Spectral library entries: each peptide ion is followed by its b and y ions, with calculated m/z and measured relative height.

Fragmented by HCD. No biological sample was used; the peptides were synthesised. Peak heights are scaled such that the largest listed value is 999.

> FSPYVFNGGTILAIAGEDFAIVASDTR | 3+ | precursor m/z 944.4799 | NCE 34
175.119   999 "y1"
276.167   775 "y2"
478.226   193 "y4"
549.263   258 "y5"
594.292   184 "b5"
648.331   608 "y6"
761.415   352 "y7"
832.452   413 "y8"
979.521   357 "y9"
1094.548   237 "y10"
1183.578   185 "b11"
1223.590   132 "y11"
1280.612   422 "y12"
1351.649   341 "y13"

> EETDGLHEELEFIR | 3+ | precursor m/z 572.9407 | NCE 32
175.119   999 "y1"
218.139   73 "y3 2+"
259.092   154 "b2"
288.203   76 "y2"
339.203   16 "y5 2+"
360.140   16 "b3"
391.669   10 "b7 2+"
435.271   405 "y3"
456.191   4 "b8 2+"
536.775   550 "y8 2+"
564.314   687 "y4"
621.828   491 "y10 2+"
645.273   7 "b6"
677.398   147 "y5"
679.341   344 "y11 2+"
729.865   512 "y12 2+"
782.332   25 "b7"
794.386   46 "y13 2+"
806.441   189 "y6"
911.374   13 "b8"
935.483   274 "y7"
1072.542   129 "y8"

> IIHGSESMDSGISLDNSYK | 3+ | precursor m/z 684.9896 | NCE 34
147.113   89 "y1"
227.175   13 "b2"
310.176   107 "y2"
319.169   6 "b6 2+"
362.685   11 "b7 2+"
364.234   126 "b3"
397.208   96 "y3"
421.256   31 "b4"
470.243   9 "y8 2+"
485.719   37 "b9 2+"
508.288   34 "b5"
511.251   139 "y4"
529.235   21 "b10 2+"
557.745   15 "b11 2+"
626.278   275 "y5"
637.330   87 "b6"
657.803   12 "b13 2+"
724.362   194 "b7"
739.362   243 "y6"
826.394   999 "y7"
855.403   62 "b8"
939.478   89 "y8"
970.430   131 "b9"
970.439   131 "y18 2+"
996.500   134 "y9"
1057.462   45 "b10"
1083.532   66 "y10"
1114.483   363 "b11"
1198.559   49 "y11"
1227.567   19 "b12"

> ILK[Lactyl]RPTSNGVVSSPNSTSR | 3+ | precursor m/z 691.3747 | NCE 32
175.119   105 "y1"
227.175   98 "b2"
262.151   24 "y2"
282.640   10 "y5 2+"
331.167   329 "y6 2+"
363.199   42 "y3"
374.683   120 "y7 2+"
391.250   13 "b6 2+"
418.199   3 "y8 2+"
427.292   35 "b3"
450.231   66 "y4"
467.733   17 "y9 2+"
491.788   5 "b8 2+"
520.298   6 "b9 2+"
564.274   114 "y5"
583.393   67 "b4"
619.367   21 "b11 2+"
661.326   761 "y6"
706.399   23 "b13 2+"
748.358   333 "y7"
781.493   42 "b6"
835.390   999 "y8"
868.525   2 "b7"
934.459   322 "y9"
1033.527   18 "y10"
1039.589   2 "b9"
1090.549   46 "y11"

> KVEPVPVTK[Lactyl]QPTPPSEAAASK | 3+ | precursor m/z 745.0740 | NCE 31
147.113   999 "y1"
228.171   13 "b2"
234.145   60 "y2"
305.182   20 "y3"
357.213   431 "b3"
375.231   30 "b7 2+"
376.219   24 "y4"
380.695   55 "y8 2+"
429.222   868 "y9 2+"
447.256   83 "y5"
454.266   58 "b4"
528.272   298 "y11 2+"
553.334   358 "b5"
589.843   33 "b10 2+"
663.331   43 "y7"
749.456   172 "b7"
760.384   504 "y8"
840.944   54 "y16 2+"
850.503   126 "b8"
857.436   829 "y9"
958.484   114 "y10"
1050.619   265 "b9"
1055.537   417 "y11"
1178.678   160 "b10"

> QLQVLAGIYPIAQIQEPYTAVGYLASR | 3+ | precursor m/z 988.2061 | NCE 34
175.119   107 "y1"
242.150   165 "b2"
262.151   33 "y2"
333.188   53 "y3"
370.208   150 "b3"
446.272   65 "y4"
469.277   104 "b4"
582.361   86 "b5"
599.317   35 "y11 2+"
609.336   26 "y5"
653.398   59 "b6"
666.357   245 "y6"
710.420   122 "b7"
765.425   156 "y7"
823.504   166 "b8"
836.462   141 "y8"
937.510   153 "y9"
986.567   177 "b9"
1100.573   74 "y10"
1197.626   999 "y11"
1326.669   293 "y12"
1454.727   318 "y13"
1567.812   98 "y14"
1695.870   39 "y15"
1766.907   37 "y16"

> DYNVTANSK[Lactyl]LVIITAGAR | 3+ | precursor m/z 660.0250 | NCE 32
175.119   999 "y1"
246.156   32 "y2"
279.098   155 "b2"
303.178   97 "y3"
374.215   320 "y4"
393.140   306 "b3"
475.262   736 "y5"
492.209   270 "b4"
588.346   432 "y6"
664.294   19 "b6"
701.430   724 "y7"
800.499   327 "y8"
838.449   31 "b15 2+"
865.369   27 "b8"
866.959   62 "b16 2+"
913.583   271 "y9"
1113.699   17 "y10"
1200.731   49 "y11"
1314.774   14 "y12"

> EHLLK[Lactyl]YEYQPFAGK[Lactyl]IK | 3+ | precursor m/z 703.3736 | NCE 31
134.058   9 "b2 2+"
147.113   91 "y1"
247.142   23 "b4 2+"
260.197   51 "y2"
267.109   78 "b2"
347.200   39 "b5 2+"
380.193   176 "b3"
416.750   195 "y7 2+"
428.732   6 "b6 2+"
460.313   28 "y3"
493.277   305 "b4"
517.334   124 "y4"
562.311   21 "y9 2+"
574.785   11 "b8 2+"
588.372   238 "y5"
638.814   3 "b9 2+"
693.393   290 "b5"
708.364   10 "y11 2+"
735.440   100 "y6"
796.393   9 "b12 2+"
808.422   7 "y12 2+"
832.493   999 "y7"
856.456   239 "b6"
864.964   7 "y13 2+"
960.551   16 "y8"
981.504   15 "b15 2+"
985.499   290 "b7"
1123.615   6 "y9"
1148.562   85 "b8"
1252.657   3 "y10"
1276.621   58 "b9"